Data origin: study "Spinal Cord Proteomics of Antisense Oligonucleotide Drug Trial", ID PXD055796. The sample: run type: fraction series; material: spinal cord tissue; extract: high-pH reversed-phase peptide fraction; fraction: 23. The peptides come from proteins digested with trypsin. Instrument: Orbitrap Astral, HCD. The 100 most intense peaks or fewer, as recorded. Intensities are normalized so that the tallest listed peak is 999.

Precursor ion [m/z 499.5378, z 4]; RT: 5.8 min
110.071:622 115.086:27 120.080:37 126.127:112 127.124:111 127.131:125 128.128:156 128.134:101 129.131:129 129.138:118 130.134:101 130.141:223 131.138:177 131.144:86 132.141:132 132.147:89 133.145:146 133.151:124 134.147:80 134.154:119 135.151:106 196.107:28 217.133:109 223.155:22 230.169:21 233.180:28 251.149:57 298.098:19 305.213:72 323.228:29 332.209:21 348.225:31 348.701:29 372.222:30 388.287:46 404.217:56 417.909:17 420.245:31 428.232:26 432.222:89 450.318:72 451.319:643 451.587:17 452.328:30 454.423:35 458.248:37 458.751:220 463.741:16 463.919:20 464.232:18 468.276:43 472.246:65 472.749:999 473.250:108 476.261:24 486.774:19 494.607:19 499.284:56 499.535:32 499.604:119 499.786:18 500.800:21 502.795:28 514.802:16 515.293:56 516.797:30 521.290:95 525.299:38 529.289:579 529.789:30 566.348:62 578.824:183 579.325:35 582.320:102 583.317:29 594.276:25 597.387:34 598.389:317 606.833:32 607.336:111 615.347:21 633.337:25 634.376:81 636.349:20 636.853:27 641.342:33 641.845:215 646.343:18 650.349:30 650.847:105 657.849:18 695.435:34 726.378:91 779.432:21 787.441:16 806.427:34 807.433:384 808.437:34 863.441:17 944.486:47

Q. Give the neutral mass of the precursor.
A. 1994.122 Da, obtained as 4 × (m/z − 1.00728).

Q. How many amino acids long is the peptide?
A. It contains 13 residues.

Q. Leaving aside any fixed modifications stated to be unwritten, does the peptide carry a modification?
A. Yes. Mods: a TMTpro tag on the N-terminus and a TMTpro tag on K13.

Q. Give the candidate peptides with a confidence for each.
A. {"(tmtpro)-YGGPQHIVGSPFK(tmtpro)": "high"}

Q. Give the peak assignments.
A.
110.071: imm. H
120.080: imm. F
126.127: reporter
127.124: reporter
127.131: reporter
128.128: reporter
128.134: reporter
129.131: reporter
129.138: reporter
130.134: reporter
130.141: reporter
131.138: reporter
131.144: reporter
132.141: reporter
132.147: reporter
133.145: reporter
133.151: reporter
134.147: reporter
134.154: reporter
135.151: reporter
223.155: internal-HI-CO
251.149: internal-HI
305.213: intact tag
348.225: y3++
420.245: y5++
451.319: y1
463.741: b6-H2O++
464.232: b6-NH3++
468.276: b1
472.749: b6++
473.250: b6++ 13C
476.261: internal-PQHI
499.535: p++++
499.786: p++++ 13C
525.299: b2
529.289: b7++
529.789: b7++ 13C
578.824: b8++
579.325: b8++ 13C
582.320: b3
598.389: y2
607.336: b9++
641.845: b10-H2O++
650.847: b10++
695.435: y3
779.432: a5
807.433: b5
808.437: b5 13C
944.486: b6

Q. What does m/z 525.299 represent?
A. Peak at m/z 525.299, assigned b2: the first 2 residues (YG), charge 1+.